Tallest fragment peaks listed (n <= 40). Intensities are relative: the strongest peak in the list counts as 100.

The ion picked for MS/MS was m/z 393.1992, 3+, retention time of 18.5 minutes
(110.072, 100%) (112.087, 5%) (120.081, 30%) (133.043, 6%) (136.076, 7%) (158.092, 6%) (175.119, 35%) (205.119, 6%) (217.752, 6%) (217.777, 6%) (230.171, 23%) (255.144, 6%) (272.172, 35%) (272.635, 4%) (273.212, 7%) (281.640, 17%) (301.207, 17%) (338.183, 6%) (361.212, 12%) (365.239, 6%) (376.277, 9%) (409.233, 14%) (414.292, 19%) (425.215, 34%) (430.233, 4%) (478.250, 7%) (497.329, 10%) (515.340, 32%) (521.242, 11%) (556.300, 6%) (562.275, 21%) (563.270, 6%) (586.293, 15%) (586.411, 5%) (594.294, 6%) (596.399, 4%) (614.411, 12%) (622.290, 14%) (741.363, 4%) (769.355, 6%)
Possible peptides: {"[TMT6plex]-MC[Carbamidomethyl]TFHPR": "confident, 99%"}
PTMs: a TMT 6/10/11-plex tag on the N-terminus and carbamidomethylation on C2; Elemental formula: C48[13C]4H81N14[15N]O12S2; Explained intensity: 56%; Observed mass: 1176.576 Da; Residues whose order the peaks leave open: none
Fragment annotation: immonium H (110.07), immonium R-NH3 (112.09), immonium F (120.08), immonium C(cam) (133.04), y1-NH3 (158.09), y1 (175.12), y3^2+ (205.12), intact tag (230.17), y2-NH3 (255.14), y2 (272.17), b1 (361.21), y3 (409.23), b2 (521.24), y4 (556.30), a3 (594.29), b3 (622.29), a4 (741.36), b4 (769.36)

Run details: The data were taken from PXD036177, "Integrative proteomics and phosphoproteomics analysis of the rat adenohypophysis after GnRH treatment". The sample was sourced from Rattus norvegicus. Recorded for this sample: material: adenohypophysis; multiplexed conditions: negative control and GnRH (gonadorelin) treated. Enzymatic digestion was performed using trypsin. Data were collected with HCD fragmentation on Q Exactive HF.